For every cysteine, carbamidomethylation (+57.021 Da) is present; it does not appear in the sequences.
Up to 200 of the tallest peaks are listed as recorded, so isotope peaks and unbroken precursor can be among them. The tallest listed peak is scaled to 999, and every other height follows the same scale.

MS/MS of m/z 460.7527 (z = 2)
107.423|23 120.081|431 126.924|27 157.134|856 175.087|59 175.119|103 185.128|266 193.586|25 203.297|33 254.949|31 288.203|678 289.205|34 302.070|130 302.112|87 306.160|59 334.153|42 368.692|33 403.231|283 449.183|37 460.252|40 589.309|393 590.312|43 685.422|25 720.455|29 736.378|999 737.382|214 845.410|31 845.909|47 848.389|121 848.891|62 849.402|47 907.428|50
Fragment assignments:
175.119 → y1
288.203 → y2
403.231 → y3
589.309 → y4
736.378 → y5
368.692 → y5²⁺
185.128 → b2
157.134 → a2
302.112 → int(WD)
306.160 → int(FW-CO)
334.153 → int(FW)
449.183 → int(FWD)
120.081 → imm. F
289.205 → y2 13C
590.312 → y4 13C
737.382 → y5 13C
Candidate peptides: {"AIFWDLR": 0.99}
Elemental formula: C45H65N11O10
Calculated mass: 919.4916 Da
Explained intensity: 85%
Backbone bonds with an ion: 5 of 6
Precursor neutral mass: 919.491 Da
Residues whose order the peaks leave open: A1-I2

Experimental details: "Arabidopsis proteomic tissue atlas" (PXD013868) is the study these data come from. Taxonomy: Arabidopsis thaliana. Conditions of this sample: strain: Columbia-0; genotype: wild type. The peptides result from digestion with trypsin. Acquired on Q Exactive HF with HCD.